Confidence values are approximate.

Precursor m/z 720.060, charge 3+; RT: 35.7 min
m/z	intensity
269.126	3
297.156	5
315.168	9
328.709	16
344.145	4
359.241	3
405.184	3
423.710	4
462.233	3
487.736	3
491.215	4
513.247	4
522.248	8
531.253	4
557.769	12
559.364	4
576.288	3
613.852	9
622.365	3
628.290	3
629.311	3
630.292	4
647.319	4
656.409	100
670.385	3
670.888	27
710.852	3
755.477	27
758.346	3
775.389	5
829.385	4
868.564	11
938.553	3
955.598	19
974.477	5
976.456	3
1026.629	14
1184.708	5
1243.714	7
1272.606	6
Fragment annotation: 359.241 = y_3 +LAR | 559.364 = y_5 +SL | 656.409 = y_6 +P | 328.709 = y_6^2 | 755.477 = y_7 +V | 868.564 = y_8 +L | 955.598 = y_9 +S | 1026.629 = y_10 +A | 1184.708 = y_12 +SA | 315.168 = b_3 +NTV | 462.233 = b_4 +F | 576.288 = b_5 +N | 647.319 = b_6 +A | 974.477 = b_9 +QAQ | 938.553 = y_9-17 | 297.156 = b_3-18 | 629.311 = b_6-18 | 630.292 = b_6-17 | 758.346 = b_7-17 | 829.385 = b_8-17 | 1272.606 = b_13-18
Suggested sequence: NTVFNAQAQSAASLVPSLLAR (very high, 99%)
Modified residues: none
Intensity explained: 69%
Cleavages seen: 12 of 20
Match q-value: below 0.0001
Protein: Peptidase, U32 family (MXAN_5839, Q1D047)
Position in protein: 793-813
Protein's organism: Myxococcus xanthus
Stretches of unproven order: N1-V3, Q7-Q9, S10-A11, S17-L18, L19-R21

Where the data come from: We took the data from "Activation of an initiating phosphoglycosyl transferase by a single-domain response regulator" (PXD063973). Organism(s): Myxococcus xanthus DK 1622. The study asks how the phosphorylated single-domain response regulator EpsW activates exopolysaccharide biosynthesis in Myxococcus xanthus. It compares whole-cell proteomes of an epsW deletion mutant and wild type, and uses MiniTurbo proximity labelling (mTurbo-EpsW versus an sfGFP-mTurbo control) in wild type, difE and difD difG mutant backgrounds to find EpsW interaction partners. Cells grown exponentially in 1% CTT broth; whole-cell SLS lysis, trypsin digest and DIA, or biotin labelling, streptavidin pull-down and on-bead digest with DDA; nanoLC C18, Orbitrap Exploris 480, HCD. Recorded for this sample: strain: DK1622 background; material: cells. Digestion enzyme: trypsin. Acquired on Orbitrap Exploris 480 with HCD.